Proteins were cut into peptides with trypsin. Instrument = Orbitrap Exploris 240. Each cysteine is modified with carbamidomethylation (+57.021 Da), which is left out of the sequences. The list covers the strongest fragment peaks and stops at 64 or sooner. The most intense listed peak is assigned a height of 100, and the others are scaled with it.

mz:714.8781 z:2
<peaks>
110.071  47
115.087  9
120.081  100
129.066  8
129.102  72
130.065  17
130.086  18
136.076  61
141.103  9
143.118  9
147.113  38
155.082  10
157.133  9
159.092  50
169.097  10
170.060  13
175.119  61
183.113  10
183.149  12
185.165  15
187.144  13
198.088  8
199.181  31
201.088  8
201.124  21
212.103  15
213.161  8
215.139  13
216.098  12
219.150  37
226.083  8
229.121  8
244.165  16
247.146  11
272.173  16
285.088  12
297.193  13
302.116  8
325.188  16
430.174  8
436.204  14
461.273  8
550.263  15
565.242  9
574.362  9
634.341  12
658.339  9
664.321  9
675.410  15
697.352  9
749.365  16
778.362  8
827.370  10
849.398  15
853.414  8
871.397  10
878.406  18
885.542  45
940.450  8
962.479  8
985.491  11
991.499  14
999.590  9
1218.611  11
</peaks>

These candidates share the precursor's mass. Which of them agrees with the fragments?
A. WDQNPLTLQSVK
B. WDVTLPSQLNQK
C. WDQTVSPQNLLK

WDQNPLTLQSVK, choice A.

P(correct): 99%
Peak identities:
129.10  y1-H2O+
130.09  y1-NH3+
147.11  y1+
159.09  imm W
302.12  b2+
430.17  b3+
461.27  y4+
574.36  y5+
675.41  y6+
885.54  y8+
999.59  y9+